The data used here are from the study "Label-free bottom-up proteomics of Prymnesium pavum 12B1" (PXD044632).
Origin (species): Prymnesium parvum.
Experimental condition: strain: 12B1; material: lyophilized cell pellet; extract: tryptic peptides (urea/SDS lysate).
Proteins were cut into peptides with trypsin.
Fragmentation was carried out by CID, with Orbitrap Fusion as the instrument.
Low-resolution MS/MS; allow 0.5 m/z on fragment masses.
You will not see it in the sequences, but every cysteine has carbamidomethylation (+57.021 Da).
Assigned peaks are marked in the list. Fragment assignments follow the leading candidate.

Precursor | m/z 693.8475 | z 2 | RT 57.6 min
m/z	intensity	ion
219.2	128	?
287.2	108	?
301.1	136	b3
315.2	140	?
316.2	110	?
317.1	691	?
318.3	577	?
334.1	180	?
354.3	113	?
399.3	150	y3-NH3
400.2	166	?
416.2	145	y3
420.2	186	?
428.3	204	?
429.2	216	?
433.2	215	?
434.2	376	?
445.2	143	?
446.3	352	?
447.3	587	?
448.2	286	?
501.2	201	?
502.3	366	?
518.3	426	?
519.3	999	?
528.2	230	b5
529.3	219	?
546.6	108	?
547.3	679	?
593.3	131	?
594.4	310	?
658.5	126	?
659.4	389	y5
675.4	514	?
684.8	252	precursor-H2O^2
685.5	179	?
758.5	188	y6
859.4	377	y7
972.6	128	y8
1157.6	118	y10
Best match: NDANLTVDQLQR (99%)
Molecular formula: C56H95N19O22
Monoisotopic mass: 1385.6899 Da
Error: -6.8 ppm
Share of listed intensity explained: 19%
Backbone bonds with an ion: 7 of 11
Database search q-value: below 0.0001
Species: Prymnesium parvum
Residues whose order the peaks leave open: N1-D2, D8-Q9, L10-R12